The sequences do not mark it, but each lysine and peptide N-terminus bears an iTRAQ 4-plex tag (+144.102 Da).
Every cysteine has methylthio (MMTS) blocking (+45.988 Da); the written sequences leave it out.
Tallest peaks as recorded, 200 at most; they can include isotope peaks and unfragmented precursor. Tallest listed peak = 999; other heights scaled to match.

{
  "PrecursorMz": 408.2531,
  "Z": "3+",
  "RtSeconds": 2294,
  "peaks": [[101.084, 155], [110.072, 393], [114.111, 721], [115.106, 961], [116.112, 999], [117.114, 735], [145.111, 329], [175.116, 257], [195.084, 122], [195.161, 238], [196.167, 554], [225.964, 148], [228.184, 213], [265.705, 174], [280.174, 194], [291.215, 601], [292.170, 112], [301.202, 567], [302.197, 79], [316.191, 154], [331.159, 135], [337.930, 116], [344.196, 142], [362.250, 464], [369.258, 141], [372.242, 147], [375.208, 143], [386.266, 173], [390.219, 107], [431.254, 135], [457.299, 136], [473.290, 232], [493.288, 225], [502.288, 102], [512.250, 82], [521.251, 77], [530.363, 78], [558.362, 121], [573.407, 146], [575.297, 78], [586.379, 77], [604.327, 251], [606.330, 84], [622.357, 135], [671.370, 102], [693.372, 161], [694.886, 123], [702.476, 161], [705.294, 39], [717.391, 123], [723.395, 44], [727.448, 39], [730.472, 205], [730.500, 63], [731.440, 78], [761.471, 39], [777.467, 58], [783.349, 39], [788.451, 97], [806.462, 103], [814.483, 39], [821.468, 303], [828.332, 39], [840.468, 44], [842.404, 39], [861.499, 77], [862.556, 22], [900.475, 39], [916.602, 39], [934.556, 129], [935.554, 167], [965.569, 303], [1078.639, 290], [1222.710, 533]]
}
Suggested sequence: LKAEMAK
Posterior probability: 99%
Formula: C46[13C]9H99N12[15N]3O13S
Monoisotopic mass: 1221.7480 Da
Error: -8.6 ppm
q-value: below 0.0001
Ion assignments: 116.11 reporter ion; 115.11 reporter ion; 117.11 reporter ion; 114.11 reporter ion; 291.22 y1; 362.25 y2; 965.57 y6; 604.33 y4-H2O; 493.29 y3; 730.47 b4; 693.37 y5; 702.48 a4; 431.25 b5^2; 861.50 b5

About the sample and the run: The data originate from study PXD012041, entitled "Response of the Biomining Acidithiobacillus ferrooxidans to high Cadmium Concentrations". The biological source of the sample is Acidithiobacillus ferrooxidans ATCC 53993. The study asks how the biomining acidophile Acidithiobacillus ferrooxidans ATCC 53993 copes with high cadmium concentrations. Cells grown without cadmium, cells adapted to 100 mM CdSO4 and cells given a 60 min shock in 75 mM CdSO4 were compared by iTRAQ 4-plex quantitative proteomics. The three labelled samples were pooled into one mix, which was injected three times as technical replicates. Sample conditions: strain: ATCC 53993; material: cells; itraq mix: control (114), adapted to 100 mM CdSO4 (115), 60 min shock in 75 mM CdSO4 (116). The proteins were cleaved with trypsin. These spectra were measured on TripleTOF 5600.